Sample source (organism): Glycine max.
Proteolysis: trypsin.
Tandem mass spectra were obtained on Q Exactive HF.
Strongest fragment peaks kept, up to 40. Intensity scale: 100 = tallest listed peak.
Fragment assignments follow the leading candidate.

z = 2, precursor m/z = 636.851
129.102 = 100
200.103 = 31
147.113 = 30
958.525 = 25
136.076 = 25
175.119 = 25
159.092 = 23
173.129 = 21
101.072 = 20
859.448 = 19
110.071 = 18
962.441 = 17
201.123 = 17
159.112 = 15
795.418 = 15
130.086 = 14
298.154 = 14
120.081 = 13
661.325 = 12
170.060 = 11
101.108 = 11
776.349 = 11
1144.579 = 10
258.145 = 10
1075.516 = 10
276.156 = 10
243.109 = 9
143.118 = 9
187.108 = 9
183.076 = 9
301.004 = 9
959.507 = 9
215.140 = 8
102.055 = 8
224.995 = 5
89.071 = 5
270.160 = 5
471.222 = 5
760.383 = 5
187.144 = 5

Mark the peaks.
mz,ion
147.113,y_1 +K
276.156,y_2 +E
760.383,y_6
859.448,y_7 +V
958.525,y_8 +V
1144.579,y_9 +W
129.102,y_1-H2O
130.086,y_1-NH3
258.145,y_2-H2O
298.154,b_2-NH3
101.108,a_1
471.222,int. VENQ
101.072,imm. Q
102.055,imm. E
159.092,imm. W

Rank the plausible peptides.
KWVVENQIEK
Confidence in the match: 0.99

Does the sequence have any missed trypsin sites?
1 altogether: after K1.

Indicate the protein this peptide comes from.
Adenylyl cyclase-associated protein (LOC100780824, I1LQ43), residues 319 to 328; the same sequence is also encoded elsewhere (other genes: 1).